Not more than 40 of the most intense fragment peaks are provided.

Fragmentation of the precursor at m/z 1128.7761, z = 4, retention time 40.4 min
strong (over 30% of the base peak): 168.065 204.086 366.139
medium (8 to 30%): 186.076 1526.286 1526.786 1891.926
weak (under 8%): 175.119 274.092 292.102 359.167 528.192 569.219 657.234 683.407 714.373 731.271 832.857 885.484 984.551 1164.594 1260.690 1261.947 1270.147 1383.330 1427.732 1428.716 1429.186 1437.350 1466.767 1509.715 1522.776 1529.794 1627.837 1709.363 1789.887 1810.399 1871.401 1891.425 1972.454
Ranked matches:
  RSDSVILNVLYGPDAPTISPLNTSYR with an N-glycan of about 1664 Da, composition not settled - good, 90%
Observed mass: 4511.075 Da
Fragment ions:
175.119 → y1
359.167 → b3
885.484 → b8
984.551 → b9
1260.690 → b11
1529.794 → b14
168.065 → oxonium HexNAc-2H2O
186.076 → oxonium HexNAc-H2O
204.086 → oxonium HexNAc
366.139 → oxonium HexHexNAc
528.192 → oxonium Hex2HexNAc
1526.286 → Y1^2+
1627.837 → Y2^2+
1789.887 → Y4^2+
1526.786 → Y1^2+ isotope

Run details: Digestion enzyme: trypsin. Peptides were fragmented with HCD.